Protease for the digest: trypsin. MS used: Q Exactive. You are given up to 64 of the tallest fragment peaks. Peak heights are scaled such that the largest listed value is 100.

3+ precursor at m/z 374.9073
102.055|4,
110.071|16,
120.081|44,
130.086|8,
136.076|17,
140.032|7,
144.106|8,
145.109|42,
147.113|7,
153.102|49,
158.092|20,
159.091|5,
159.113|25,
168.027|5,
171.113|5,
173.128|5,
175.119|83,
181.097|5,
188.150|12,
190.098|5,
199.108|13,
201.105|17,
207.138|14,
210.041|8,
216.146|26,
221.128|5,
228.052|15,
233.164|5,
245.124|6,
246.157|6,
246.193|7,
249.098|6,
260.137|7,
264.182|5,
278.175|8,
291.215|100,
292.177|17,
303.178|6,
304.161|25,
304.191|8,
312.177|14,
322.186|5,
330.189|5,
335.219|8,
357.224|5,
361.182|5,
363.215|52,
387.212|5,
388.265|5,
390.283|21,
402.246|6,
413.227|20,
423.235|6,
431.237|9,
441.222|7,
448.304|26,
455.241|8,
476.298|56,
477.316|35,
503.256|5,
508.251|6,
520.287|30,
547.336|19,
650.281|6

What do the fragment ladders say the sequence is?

In neutral form, the 3+ precursor at m/z 374.9073 has a mass of 1121.700 Da.

y ions: C-terminus first, starting mass water plus a proton (19.018):
y1 291.215: +272.197 = K(+144.10)
y2 390.283: +99.068 = V
y3 477.316: +87.033 = S
Gap from the last y ion to MH+: 645.39 = a stretch of undetermined residues

b ions read from the N-terminal end; the starting point is a proton (1.007):
b1 216.146: +215.139 = A with the terminal +144.10
b2 363.215: +147.069 = F
b3 476.298: +113.083 = L/I
b4 547.336: +71.038 = A

Between the cleavages of b 547.336 and y 477.316, by the precursor mass: 99.06 = V

Assigned peptide (+144.10)-AFLAVSVK(+144.10), theoretical mass 1121.705 Da. The masses do not tell L from I, so that choice is not read from the ladders.

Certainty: confident, 99%
Peak labels:
y1 +K(+144.10)	291.215
y2 +V	390.283
y3 +S	477.316
b1 +(+144.10)-A	216.146
b2 +F	363.215
b3 +L	476.298
b4 +A	547.336
a1	188.150
a2	335.219
a3	448.304
imm F	120.081
tag ion	145.109